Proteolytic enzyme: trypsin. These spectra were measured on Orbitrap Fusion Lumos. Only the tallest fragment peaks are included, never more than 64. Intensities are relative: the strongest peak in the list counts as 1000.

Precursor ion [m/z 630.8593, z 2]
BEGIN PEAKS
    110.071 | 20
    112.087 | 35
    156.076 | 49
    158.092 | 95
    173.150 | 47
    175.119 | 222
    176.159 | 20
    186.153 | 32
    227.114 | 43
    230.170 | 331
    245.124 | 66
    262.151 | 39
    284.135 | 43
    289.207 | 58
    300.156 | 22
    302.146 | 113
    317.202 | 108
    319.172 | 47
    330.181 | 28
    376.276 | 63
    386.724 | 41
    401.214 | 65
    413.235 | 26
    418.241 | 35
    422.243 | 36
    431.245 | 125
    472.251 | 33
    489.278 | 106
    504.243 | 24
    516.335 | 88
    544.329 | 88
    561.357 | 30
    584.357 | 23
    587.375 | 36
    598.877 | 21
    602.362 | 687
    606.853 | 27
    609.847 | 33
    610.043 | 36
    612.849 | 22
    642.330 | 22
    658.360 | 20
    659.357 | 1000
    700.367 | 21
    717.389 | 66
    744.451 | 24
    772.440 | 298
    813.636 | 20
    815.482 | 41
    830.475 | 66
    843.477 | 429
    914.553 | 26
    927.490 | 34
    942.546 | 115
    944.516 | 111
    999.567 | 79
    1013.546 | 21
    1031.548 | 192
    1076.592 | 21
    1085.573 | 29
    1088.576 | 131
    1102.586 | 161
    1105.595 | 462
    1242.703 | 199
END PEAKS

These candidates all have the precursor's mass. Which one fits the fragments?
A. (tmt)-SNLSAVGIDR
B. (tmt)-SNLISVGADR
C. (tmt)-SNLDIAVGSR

(tmt)-SNLDIAVGSR, option C.

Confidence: very high
Assignments:
ion	m/z
imm. R-NH3	112.087
y1-NH3	158.092
y1	175.119
cleaved tag	230.170
y2-NH3	245.124
y2	262.151
a1	289.207
DIA internal	300.156
y3-NH3	302.146
b1	317.202
y3	319.172
y4-NH3	401.214
b2-H2O	413.235
y4	418.241
b2	431.245
y5-NH3	472.251
y5	489.278
a3	516.335
b3	544.329
y6-H2O	584.357
y6	602.362
b4-NH3	642.330
b4	659.357
y7-NH3	700.367
y7	717.389
b5	772.440
a6	815.482
y8	830.475
b6	843.477
a7	914.553
y9-NH3	927.490
b7	942.546
y9	944.516
b8	999.567